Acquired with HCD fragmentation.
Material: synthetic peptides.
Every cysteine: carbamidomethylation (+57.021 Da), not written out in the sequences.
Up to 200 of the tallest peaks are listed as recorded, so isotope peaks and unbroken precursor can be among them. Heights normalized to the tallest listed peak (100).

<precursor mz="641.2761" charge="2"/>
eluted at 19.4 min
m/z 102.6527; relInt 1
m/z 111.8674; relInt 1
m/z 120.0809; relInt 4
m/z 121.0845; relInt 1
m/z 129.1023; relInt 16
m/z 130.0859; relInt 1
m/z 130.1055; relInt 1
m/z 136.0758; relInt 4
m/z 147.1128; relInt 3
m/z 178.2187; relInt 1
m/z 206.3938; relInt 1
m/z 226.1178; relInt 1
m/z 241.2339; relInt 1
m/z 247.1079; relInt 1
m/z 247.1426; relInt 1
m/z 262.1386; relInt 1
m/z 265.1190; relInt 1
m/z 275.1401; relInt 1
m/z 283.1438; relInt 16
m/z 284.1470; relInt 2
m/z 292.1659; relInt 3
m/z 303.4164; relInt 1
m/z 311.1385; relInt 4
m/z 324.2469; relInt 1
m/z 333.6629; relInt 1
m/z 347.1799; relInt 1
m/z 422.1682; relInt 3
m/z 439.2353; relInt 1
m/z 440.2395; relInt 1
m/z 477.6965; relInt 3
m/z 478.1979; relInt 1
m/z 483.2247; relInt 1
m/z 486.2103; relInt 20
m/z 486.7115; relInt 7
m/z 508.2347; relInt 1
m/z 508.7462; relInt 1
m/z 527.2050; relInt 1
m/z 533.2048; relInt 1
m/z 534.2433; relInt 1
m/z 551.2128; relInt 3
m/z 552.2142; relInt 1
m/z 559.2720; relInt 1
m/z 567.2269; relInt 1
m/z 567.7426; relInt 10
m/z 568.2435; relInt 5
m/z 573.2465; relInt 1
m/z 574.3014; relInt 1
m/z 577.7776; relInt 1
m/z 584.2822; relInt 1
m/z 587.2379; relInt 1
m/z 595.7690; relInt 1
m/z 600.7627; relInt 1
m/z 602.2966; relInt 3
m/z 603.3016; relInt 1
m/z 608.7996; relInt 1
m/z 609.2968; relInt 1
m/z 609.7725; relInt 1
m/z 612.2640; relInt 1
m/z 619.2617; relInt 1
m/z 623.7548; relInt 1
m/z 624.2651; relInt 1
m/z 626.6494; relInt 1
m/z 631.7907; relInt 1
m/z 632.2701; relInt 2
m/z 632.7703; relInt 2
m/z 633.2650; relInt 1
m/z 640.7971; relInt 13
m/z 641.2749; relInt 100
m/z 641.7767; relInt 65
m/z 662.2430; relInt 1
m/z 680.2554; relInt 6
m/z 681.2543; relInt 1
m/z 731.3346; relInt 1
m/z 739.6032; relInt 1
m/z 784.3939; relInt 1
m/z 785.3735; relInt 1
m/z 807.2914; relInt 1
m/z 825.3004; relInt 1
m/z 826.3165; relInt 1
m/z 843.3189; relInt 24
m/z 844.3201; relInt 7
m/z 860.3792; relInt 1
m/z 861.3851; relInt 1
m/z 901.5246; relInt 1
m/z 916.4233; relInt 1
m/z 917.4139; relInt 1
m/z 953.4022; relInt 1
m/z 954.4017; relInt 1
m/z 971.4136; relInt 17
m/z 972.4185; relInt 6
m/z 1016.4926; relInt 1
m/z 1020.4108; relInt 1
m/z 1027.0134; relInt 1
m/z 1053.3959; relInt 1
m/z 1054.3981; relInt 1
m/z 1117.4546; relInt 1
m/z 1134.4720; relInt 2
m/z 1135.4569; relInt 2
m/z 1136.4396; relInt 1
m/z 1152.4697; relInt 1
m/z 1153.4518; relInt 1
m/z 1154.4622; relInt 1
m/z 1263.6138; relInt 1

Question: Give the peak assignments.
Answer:
147.11  y_1 +K
262.14  y_2 +D
422.17  y_3 +C
551.21  y_4 +E
680.26  y_5 +E
843.32  y_6 +Y
971.41  y_7 +K
486.21  y_7^2+
1134.47  y_8 +Y
567.74  y_8^2+
311.14  b_2 +FY
439.24  b_3 +K
602.30  b_4 +Y
731.33  b_5 +E
860.38  b_6 +E
1020.41  b_7 +C
129.10  y_1-H2O
130.09  y_1-NH3
533.20  y_4-H2O
662.24  y_5-H2O
825.30  y_6-H2O
953.40  y_7-H2O
477.70  y_7-NH3^2+
1117.45  y_8-NH3
584.28  b_4-H2O
283.14  a_2
574.30  a_4
632.27  parent-H2O^2+
641.27  parent^2+
292.17  internal-YK
120.08  imm(F)
136.08  imm(Y)
121.08  imm(F) 13C
130.11  y_1-H2O 13C
284.15  a_2 13C
440.24  b_3 13C
478.20  y_7-NH3^2+ 13C
486.71  y_7^2+ 13C
552.21  y_4 13C
568.24  y_8^2+ 13C
603.30  b_4 13C
632.77  parent-H2O^2+ 13C
641.78  parent^2+ 13C
681.25  y_5 13C
844.32  y_6 13C
861.39  b_6 13C
954.40  y_7-H2O 13C
972.42  y_7 13C

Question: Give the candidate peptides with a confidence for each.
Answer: {"FYKYEECDK": "99%"}

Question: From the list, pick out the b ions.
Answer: b2, b3, b4, b5, b6 and b7.

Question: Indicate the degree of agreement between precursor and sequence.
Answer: Expected m/z 641.2764; deviation -0.5 ppm.